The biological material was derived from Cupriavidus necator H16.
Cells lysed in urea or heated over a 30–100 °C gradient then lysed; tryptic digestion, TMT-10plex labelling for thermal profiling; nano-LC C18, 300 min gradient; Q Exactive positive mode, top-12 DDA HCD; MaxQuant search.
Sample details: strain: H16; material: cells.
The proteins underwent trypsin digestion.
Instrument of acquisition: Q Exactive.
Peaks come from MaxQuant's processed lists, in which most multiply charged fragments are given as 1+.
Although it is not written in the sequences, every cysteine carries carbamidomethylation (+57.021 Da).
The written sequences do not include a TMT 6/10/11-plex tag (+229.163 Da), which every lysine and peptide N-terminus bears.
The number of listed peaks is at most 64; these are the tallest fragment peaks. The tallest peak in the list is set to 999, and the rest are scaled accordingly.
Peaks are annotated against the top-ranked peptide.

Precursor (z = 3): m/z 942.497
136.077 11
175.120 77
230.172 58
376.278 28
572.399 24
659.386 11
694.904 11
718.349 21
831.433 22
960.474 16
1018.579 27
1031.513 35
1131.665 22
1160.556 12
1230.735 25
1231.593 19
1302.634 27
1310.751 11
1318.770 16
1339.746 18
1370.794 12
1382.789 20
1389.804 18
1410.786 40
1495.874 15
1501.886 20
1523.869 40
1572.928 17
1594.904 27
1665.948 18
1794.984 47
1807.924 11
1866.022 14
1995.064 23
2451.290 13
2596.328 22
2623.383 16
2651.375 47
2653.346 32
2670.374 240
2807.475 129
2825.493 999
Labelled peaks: no assignments
Call: no reliable match
Measured neutral mass: 2824.469 Da